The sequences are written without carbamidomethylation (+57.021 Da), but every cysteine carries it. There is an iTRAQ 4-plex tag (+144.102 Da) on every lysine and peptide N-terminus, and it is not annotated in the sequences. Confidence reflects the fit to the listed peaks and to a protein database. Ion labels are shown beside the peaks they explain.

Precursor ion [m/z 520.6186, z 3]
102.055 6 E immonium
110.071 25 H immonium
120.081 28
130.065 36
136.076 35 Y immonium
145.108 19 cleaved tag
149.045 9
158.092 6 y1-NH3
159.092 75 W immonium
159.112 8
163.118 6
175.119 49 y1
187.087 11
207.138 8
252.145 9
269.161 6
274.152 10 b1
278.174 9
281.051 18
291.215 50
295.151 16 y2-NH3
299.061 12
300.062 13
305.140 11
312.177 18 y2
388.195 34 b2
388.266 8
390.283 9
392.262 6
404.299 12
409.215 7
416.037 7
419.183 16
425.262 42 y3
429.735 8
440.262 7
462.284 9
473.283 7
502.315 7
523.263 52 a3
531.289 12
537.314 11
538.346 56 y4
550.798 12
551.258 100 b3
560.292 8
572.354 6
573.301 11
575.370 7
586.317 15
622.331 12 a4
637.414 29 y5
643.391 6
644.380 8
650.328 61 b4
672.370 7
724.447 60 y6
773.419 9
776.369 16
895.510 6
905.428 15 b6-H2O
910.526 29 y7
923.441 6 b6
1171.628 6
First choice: ENYVWSVLLHR
ID confidence: near certain
Mods: only the fixed ones
Elemental formula: C70[13C]3H110N19[15N]O18
Calculated mass: 1558.8378 Da
Backbone bonds with an ion: 10 of 10
Source protein: Golgi-specific brefeldin A-resistance guanine nucleotide exchange factor 1 (Gbf1, Q6DFZ1)
Location: 896-906
Order not fixed by the main ion series: none

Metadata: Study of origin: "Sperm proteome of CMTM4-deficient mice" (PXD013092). The biological material was derived from Mus musculus. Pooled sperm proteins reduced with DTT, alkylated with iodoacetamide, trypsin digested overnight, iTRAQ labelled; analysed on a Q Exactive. Sample details: material: sperm; itraq mix: Cmtm4 knockout and wild type. Digestion of the proteins employed trypsin. MS used: Q Exactive.